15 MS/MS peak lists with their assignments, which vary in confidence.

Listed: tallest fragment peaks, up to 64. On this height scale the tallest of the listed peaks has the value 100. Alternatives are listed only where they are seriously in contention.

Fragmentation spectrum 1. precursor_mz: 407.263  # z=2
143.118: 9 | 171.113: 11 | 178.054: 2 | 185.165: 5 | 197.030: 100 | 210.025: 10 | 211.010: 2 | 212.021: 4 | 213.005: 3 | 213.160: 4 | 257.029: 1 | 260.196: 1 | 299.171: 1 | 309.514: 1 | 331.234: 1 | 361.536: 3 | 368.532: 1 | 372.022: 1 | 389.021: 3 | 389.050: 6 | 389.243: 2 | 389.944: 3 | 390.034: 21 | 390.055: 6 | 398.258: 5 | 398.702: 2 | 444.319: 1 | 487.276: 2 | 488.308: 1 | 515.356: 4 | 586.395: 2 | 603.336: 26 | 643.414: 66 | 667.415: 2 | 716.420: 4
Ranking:
1. AVGAALALK: 50%
2. AVGAALAIK: 50%
I/L variants: identical fragment masses.
Ions assigned for the leading candidate:
- a2+, 143.118
- b2+, 171.113
- y2+, 260.196
- b4+, 299.171
- y3+, 331.234
- p-H2O++, 398.258
- y4+, 444.319
- y5+, 515.356
- y6+, 586.395
- y7+, 643.414
- b8+, 667.415

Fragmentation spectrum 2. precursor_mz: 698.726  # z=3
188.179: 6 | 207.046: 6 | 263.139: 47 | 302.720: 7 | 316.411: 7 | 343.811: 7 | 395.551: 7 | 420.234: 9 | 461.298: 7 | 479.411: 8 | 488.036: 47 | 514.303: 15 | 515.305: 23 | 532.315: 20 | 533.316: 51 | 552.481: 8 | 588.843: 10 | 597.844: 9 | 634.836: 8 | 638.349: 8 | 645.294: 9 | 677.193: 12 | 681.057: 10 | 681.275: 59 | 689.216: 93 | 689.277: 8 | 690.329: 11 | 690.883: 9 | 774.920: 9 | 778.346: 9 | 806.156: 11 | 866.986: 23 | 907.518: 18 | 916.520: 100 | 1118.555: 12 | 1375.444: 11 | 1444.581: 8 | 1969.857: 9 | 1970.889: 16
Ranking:
1. IILIGEHAVTFGEPAIAVPF: 65%
Ions assigned:
- y2+, 263.139
- b10-H2O++, 515.305
- b11-H2O++, 588.843
- b11++, 597.844
- b13++, 690.883
- b15++, 774.920
- b17++, 866.986
- b18-H2O++, 907.518
- b18++, 916.520

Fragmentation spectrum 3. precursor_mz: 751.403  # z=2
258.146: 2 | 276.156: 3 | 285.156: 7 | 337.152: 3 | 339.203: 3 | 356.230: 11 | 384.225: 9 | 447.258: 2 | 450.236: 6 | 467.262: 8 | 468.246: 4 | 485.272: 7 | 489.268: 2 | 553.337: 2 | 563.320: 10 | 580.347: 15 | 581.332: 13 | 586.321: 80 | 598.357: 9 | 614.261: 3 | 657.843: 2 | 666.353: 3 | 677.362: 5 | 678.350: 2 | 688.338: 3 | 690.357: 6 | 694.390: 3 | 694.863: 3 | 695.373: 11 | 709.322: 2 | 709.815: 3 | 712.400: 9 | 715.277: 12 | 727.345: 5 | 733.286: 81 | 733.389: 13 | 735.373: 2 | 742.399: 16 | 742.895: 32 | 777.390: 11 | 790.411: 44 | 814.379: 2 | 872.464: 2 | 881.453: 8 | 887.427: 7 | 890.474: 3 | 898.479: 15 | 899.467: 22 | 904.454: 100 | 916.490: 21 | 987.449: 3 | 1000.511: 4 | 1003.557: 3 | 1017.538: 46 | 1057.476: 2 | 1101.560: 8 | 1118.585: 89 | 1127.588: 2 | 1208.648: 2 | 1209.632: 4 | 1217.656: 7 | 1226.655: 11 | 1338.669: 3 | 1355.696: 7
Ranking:
1. IGNVTINGFPNVEK: 99%
Ions assigned:
- y2-H2O+, 258.146
- y2+, 276.156
- b3+, 285.156
- a4+, 356.230
- b4+, 384.225
- b5-H2O+, 467.262
- b5-NH3+, 468.246
- b5+, 485.272
- y4+, 489.268
- b6-H2O+, 580.347
- b6-NH3+, 581.332
- y5+, 586.321
- b6+, 598.357
- y12-NH3++, 657.843
- y12++, 666.353
- b7-H2O+, 694.390
- y13++, 694.863
- b7-NH3+, 695.373
- b7+, 712.400
- y6+, 733.389
- p-H2O++, 742.399
- p-NH3++, 742.895
- y7+, 790.411
- y8-NH3+, 887.427
- b9-H2O+, 898.479
- b9-NH3+, 899.467
- y8+, 904.454
- b9+, 916.490
- y9-NH3+, 1000.511
- y9+, 1017.538
- y10-NH3+, 1101.560
- y10+, 1118.585
- b11+, 1127.588
- b12-H2O+, 1208.648
- b12-NH3+, 1209.632
- y11+, 1217.656
- b12+, 1226.655
- b13-NH3+, 1338.669
- b13+, 1355.696

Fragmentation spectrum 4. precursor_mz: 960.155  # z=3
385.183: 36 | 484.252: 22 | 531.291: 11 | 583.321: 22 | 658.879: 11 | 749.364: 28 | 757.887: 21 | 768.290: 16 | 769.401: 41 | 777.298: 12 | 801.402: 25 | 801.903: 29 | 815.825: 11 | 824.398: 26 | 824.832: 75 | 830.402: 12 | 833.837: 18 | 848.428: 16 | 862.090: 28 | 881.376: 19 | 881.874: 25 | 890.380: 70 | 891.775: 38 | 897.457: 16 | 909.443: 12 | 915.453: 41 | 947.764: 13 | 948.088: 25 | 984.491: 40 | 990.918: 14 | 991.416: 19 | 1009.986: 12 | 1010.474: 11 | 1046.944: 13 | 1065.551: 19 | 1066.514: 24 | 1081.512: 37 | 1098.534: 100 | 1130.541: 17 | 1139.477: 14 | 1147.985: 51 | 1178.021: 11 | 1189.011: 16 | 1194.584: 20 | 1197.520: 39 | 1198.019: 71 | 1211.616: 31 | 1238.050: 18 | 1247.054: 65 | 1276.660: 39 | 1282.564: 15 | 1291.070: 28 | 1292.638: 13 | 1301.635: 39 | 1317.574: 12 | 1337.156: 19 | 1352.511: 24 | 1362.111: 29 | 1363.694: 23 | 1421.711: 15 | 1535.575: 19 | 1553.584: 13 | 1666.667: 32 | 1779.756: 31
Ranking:
1. FLIGIGQTEM(ox)AVSPVNQDIVSMGANAAK via the M+1 peak: 60%
Ions assigned:
- y6+, 531.291
- y8+, 749.364
- y15++, 757.887
- y16++, 801.402
- y16++ isotope, 801.903
- y9+, 848.428
- y21-NH3++, 1066.514
- y22-NH3++, 1130.541
- b12+, 1276.660
- b13+, 1363.694

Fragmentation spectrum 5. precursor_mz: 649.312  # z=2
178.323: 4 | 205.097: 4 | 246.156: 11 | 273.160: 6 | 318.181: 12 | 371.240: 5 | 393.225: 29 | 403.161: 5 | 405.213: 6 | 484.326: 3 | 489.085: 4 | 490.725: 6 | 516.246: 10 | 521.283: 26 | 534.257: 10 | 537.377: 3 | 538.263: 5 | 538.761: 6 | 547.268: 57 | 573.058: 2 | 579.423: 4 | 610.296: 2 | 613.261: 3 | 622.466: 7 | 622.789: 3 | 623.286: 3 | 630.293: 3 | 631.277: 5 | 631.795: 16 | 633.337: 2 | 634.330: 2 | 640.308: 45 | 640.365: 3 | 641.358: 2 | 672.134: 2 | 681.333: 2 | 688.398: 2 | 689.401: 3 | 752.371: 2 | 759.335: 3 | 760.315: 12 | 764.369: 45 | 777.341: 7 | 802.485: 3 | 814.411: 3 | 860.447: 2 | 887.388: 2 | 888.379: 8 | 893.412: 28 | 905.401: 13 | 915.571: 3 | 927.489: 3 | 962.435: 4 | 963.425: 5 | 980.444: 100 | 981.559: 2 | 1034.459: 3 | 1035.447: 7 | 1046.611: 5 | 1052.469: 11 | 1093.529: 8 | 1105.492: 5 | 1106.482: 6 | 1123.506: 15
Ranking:
1. GFLSENEQFAR: 99%
Ions assigned:
- b2+, 205.097
- y2+, 246.156
- b3+, 318.181
- y3+, 393.225
- b4+, 405.213
- y8++, 490.725
- b5-H2O+, 516.246
- y4+, 521.283
- b5+, 534.257
- y9-H2O++, 538.263
- y9-H2O++ isotope, 538.761
- y9++, 547.268
- b6-H2O+, 630.293
- b6-NH3+, 631.277
- p-H2O++, 640.308
- b7-H2O+, 759.335
- b7-NH3+, 760.315
- y6+, 764.369
- b7+, 777.341
- b8-H2O+, 887.388
- b8-NH3+, 888.379
- y7+, 893.412
- b8+, 905.401
- y8-H2O+, 962.435
- y8-NH3+, 963.425
- y8+, 980.444
- b9-H2O+, 1034.459
- b9-NH3+, 1035.447
- b9+, 1052.469
- y9+, 1093.529
- b10-H2O+, 1105.492
- b10-NH3+, 1106.482
- b10+, 1123.506

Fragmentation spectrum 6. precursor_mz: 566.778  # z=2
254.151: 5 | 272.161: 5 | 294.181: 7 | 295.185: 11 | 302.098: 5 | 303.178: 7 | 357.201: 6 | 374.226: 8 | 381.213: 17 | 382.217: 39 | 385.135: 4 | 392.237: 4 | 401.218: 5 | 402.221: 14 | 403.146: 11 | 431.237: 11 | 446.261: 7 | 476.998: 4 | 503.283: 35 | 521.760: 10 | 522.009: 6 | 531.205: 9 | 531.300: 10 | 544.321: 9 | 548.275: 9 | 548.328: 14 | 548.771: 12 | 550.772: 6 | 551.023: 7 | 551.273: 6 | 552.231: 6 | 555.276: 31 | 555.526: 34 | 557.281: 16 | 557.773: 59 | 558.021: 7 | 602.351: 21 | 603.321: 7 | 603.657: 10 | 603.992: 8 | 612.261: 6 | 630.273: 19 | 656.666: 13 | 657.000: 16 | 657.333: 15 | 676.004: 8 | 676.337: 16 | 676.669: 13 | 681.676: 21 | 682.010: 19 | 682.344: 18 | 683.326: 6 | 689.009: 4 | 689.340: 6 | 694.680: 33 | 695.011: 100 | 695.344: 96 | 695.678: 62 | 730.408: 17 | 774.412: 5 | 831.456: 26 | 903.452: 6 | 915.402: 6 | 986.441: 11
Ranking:
1. N(deam)GETQVGEVAK: 98%
Ions assigned:
- b3+, 302.098
- b4-H2O+, 385.135
- b4+, 403.146
- y4+, 446.261
- y5+, 503.283
- b5+, 531.205
- p-H2O++, 557.773
- y6+, 602.351
- b6-H2O+, 612.261
- b6+, 630.273
- y7+, 730.408
- y8+, 831.456
- b9+, 915.402
- b10+, 986.441

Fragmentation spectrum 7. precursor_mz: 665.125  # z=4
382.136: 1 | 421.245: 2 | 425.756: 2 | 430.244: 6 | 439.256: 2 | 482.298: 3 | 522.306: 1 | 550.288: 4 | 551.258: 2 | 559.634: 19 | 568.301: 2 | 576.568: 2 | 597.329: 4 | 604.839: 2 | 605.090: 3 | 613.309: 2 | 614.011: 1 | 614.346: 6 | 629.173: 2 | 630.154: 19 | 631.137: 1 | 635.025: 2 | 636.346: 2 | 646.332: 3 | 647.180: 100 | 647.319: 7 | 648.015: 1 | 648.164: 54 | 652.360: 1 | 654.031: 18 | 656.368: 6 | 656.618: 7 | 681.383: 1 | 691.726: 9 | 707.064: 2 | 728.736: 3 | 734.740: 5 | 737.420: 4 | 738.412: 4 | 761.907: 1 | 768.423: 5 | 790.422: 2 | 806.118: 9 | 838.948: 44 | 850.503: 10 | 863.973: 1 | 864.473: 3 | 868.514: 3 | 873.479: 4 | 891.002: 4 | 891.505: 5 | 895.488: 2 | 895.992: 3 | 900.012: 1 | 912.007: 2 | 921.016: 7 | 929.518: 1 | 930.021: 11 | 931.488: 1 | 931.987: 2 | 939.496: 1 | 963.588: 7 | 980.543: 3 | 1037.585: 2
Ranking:
1. QILTEIGLLPGALLHNDSHLFISR: 99%
Ions assigned:
- y7++, 430.244
- b4-NH3+, 439.256
- y4+, 522.306
- y15+++, 559.634
- b5-NH3+, 568.301
- y21++++, 576.568
- y16+++, 597.329
- y22++++, 604.839
- y22++++ isotope, 605.090
- y10++, 613.309
- y17+++, 635.025
- y18+++, 654.031
- b6-NH3+, 681.383
- y19+++, 691.726
- y20+++, 734.740
- b7-H2O+, 737.420
- y13++, 761.907
- y21+++, 768.423
- y14++, 790.422
- y22+++, 806.118
- y15++, 838.948
- b8-H2O+, 850.503
- b8+, 868.514
- b17-H2O++, 891.002
- b17-H2O++ isotope, 891.505
- y16++, 895.488
- y16++ isotope, 895.992
- b17++, 900.012
- b9-H2O+, 963.588
- y18++, 980.543

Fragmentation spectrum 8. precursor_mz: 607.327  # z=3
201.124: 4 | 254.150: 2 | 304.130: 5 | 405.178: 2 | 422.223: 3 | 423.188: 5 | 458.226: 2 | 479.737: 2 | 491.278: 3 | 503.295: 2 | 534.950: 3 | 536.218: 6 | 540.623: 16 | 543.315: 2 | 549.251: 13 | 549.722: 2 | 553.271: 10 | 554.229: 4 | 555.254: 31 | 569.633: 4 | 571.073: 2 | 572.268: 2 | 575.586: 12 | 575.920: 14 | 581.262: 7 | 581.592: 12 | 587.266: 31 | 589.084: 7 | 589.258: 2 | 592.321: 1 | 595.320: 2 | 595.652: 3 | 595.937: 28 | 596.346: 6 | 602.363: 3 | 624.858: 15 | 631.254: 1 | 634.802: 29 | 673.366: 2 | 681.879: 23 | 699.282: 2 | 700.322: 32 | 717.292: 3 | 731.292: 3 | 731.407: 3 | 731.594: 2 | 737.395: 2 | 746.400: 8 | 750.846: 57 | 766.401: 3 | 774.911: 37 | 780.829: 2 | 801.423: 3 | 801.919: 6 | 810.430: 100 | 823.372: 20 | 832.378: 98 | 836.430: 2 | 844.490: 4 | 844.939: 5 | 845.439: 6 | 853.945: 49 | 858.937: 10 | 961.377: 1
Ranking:
1. ISAGENGPLHLEVNLTR: 99%
Ions assigned:
- b2+, 201.124
- b3-H2O+, 254.150
- b5+, 458.226
- b10-H2O++, 479.737
- y8++, 491.278
- y4+, 503.295
- y15+++, 540.623
- y16+++, 569.633
- b6+, 572.268
- y10++, 596.346
- y5+, 602.363
- y11++, 624.858
- y12-NH3++, 673.366
- y12++, 681.879
- y6+, 731.407
- y13-H2O++, 737.395
- y13++, 746.400
- y14-NH3++, 766.401
- y14++, 774.911
- y15-H2O++, 801.423
- y15-NH3++, 801.919
- y15++, 810.430
- y7+, 844.490
- y16-H2O++, 844.939
- y16-NH3++, 845.439
- y16++, 853.945

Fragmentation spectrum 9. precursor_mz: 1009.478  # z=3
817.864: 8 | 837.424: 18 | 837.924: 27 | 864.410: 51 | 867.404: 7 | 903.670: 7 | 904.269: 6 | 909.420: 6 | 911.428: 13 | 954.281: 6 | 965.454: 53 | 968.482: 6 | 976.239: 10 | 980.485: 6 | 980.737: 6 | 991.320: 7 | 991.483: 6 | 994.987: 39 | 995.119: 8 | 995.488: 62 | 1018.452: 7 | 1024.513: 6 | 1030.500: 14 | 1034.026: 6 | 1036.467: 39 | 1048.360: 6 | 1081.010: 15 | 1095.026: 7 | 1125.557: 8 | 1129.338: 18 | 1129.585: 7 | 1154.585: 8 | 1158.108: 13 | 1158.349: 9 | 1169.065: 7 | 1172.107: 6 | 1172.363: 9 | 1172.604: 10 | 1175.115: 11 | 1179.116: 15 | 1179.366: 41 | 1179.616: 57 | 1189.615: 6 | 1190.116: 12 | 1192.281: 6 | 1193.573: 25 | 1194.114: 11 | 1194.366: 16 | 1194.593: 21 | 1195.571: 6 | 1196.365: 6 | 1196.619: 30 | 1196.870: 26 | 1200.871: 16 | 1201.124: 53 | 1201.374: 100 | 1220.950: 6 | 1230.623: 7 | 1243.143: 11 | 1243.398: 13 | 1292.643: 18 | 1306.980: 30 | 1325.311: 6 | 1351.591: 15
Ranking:
1. MLEDLSFEAPSMPNAVVDITPQYVDDK via the M+2 peak: 90%
Ions assigned:
- y15++, 837.424
- y15++ isotope, 837.924
- y7+, 864.410
- y8+, 965.454
- y18++, 994.987
- y18++ isotope, 995.488
- b9-H2O+, 1018.452
- y19++, 1030.500
- b9+, 1036.467
- y20++, 1095.026
- y10+, 1193.573
- y11+, 1292.643
- b12+, 1351.591

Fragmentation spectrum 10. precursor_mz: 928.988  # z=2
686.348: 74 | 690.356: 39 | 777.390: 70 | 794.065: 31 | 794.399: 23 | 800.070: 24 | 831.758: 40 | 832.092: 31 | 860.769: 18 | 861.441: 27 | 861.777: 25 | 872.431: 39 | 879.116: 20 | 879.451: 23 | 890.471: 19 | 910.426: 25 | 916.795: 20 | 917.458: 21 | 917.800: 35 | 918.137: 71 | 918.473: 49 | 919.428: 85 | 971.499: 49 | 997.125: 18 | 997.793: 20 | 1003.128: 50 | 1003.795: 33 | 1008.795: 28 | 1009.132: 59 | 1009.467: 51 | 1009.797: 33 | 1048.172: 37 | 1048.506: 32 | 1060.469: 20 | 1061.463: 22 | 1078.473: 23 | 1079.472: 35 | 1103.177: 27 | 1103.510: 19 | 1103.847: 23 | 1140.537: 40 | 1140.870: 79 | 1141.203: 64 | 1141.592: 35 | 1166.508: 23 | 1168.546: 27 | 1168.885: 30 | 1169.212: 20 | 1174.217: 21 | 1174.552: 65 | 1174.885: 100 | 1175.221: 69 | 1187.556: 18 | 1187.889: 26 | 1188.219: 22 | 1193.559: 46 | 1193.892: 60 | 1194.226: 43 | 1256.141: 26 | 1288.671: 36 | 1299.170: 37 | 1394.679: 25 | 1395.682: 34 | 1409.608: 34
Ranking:
1. VLNNQFGIVNGLMTTVH: 75%
Ions assigned:
- y8+, 872.431
- y16++, 879.451
- y9+, 971.499
- y11+, 1141.592
- y12+, 1288.671

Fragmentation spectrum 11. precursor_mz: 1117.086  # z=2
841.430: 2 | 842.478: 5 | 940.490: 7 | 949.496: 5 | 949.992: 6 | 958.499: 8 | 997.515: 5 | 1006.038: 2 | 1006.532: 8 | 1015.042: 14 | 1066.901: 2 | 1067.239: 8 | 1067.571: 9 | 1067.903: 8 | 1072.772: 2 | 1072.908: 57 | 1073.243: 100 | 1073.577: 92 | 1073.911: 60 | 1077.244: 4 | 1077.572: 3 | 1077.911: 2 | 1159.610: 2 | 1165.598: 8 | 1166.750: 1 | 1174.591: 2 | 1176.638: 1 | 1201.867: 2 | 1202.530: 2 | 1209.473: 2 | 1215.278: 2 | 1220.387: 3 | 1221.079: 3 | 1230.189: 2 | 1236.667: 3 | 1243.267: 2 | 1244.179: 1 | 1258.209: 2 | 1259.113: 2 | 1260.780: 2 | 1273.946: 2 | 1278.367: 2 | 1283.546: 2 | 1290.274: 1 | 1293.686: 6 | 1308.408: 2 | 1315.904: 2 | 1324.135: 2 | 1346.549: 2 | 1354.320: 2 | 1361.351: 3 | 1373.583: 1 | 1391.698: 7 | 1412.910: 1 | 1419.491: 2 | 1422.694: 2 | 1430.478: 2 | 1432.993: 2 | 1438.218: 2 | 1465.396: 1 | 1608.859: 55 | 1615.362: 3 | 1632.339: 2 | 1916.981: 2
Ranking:
1. FLHSLDNLGPAPEPNLTVLW: 90%
Ions assigned:
- y7+, 842.478
- b8+, 940.490
- b18-H2O++, 949.496
- b18-NH3++, 949.992
- b18++, 958.499
- b9+, 997.515
- b19-H2O++, 1006.038
- b19-NH3++, 1006.532
- b19++, 1015.042
- b11+, 1165.598
- y11+, 1236.667
- y12+, 1293.686
- b13+, 1391.698

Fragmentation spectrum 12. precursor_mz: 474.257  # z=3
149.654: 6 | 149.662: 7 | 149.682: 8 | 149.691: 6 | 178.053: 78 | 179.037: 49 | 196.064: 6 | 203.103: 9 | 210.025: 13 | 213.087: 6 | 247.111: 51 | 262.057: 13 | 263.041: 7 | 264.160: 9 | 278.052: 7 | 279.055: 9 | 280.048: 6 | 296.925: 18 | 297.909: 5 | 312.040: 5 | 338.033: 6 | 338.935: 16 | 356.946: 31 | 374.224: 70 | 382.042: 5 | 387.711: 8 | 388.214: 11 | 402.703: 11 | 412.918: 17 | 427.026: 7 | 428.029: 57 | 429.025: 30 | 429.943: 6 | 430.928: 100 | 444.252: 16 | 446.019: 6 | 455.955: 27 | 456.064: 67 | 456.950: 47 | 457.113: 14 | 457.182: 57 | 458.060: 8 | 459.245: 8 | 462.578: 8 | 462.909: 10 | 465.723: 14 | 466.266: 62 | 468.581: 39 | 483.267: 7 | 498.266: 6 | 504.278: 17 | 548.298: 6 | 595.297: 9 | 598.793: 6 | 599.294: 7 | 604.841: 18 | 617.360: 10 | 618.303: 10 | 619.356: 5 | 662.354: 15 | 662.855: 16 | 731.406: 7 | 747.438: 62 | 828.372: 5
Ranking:
1. PDILNHNIETVR: 75%
Ions assigned:
- b2+, 213.087
- b7++, 402.703
- b8++, 459.245
- p-NH3+++, 468.581
- y4+, 504.278
- y9++, 548.298
- y10++, 604.841
- y5+, 617.360
- y11++, 662.354
- y11++ isotope, 662.855
- y6+, 731.406

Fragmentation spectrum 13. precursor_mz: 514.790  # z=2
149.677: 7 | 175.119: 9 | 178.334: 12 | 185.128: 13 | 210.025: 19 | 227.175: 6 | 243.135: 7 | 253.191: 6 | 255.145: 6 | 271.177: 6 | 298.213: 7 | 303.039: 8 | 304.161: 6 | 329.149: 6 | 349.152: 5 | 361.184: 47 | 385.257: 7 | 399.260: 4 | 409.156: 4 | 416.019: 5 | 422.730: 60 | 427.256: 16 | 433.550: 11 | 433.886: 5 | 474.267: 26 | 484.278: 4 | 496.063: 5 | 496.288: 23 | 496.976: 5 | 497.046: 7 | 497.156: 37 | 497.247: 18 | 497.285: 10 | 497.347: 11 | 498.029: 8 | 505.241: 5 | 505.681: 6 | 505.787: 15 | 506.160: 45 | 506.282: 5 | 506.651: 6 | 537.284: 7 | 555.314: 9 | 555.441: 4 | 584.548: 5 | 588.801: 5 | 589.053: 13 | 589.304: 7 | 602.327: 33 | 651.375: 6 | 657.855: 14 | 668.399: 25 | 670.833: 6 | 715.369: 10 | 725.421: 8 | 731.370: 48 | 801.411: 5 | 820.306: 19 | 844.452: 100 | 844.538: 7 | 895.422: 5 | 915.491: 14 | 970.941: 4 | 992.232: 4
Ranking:
1. IALEQIGER: 99%
Ions assigned:
- y1+, 175.119
- b2+, 185.128
- internal-LE, 243.135
- b3+, 298.213
- y2+, 304.161
- y3+, 361.184
- a4+, 399.260
- y7++, 422.730
- b4+, 427.256
- y4+, 474.267
- internal-LEQI, 484.278
- p-H2O++, 505.787
- p-NH3++, 506.282
- b5+, 555.314
- y5+, 602.327
- b6-NH3+, 651.375
- b6+, 668.399
- b7+, 725.421
- y6+, 731.370
- y7+, 844.452
- y8+, 915.491

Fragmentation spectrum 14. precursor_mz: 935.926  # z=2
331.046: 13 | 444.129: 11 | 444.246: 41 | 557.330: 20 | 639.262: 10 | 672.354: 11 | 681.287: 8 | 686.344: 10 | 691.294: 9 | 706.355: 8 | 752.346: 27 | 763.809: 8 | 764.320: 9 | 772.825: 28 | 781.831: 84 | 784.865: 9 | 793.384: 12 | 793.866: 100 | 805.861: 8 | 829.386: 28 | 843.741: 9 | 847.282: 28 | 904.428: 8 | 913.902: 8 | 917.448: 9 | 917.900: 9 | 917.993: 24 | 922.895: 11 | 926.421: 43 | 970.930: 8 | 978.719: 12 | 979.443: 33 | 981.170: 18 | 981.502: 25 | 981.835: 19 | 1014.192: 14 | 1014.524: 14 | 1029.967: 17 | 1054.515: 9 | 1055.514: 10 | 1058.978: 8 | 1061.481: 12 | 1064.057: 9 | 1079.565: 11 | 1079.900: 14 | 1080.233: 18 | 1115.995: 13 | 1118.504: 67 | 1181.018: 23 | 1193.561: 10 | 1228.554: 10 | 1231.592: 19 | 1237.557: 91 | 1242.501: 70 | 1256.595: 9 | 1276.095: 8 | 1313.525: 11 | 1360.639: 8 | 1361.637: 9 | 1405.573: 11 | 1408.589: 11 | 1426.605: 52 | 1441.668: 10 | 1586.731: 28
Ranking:
1. DPAPEEIGEEMDLPAEK via the M+1 peak: 99%
Ions assigned:
- y4+, 444.246
- y5+, 557.330
- b6+, 639.262
- y6+, 672.354
- b7+, 752.346
- y14-H2O++, 784.865
- y14++, 793.866
- y15++, 829.386
- p-H2O++, 926.421
- y9+, 1061.481
- y10+, 1118.504
- y11+, 1231.592
- b12+, 1313.525
- y12+, 1360.639
- y12+ isotope, 1361.637
- b13-H2O+, 1408.589
- b13+, 1426.605
- y14+, 1586.731

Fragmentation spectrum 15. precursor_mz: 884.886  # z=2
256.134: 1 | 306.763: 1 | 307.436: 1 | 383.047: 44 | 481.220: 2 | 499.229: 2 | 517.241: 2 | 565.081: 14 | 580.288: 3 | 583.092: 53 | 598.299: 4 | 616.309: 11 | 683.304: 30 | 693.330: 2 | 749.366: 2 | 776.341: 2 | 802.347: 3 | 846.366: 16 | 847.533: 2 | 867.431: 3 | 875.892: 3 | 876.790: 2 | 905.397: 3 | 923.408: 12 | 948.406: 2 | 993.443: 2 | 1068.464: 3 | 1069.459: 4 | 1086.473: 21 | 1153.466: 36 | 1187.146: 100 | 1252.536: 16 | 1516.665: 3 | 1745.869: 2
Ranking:
1. GSWSVVC(cam)FYPADFSF: 90%
Ions assigned:
- b5-H2O+, 499.229
- b5+, 517.241
- b6-H2O+, 598.299
- b6+, 616.309
- y6+, 683.304
- b7+, 776.341
- y7+, 846.366
- b8-H2O+, 905.397
- b8+, 923.408
- y8+, 993.443
- b9-H2O+, 1068.464
- b9-H2O+ isotope, 1069.459
- b9+, 1086.473
- y9+, 1153.466
- y10+, 1252.536
- b13+, 1516.665

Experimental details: Sample organism: Staphylococcus aureus. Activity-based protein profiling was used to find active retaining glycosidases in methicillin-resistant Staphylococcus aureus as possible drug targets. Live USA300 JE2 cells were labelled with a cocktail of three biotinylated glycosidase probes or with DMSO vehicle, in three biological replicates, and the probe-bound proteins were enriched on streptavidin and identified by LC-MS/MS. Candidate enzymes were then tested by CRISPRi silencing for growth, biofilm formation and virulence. Recorded for this sample: strain: USA300 JE2; material: cells; medium: tryptic soy agar with 100 mM MgCl2; time: 24 h growth; extract: streptavidin enrichment of probe-labelled proteins. Digested with trypsin. Acquired on LTQ Orbitrap with CID.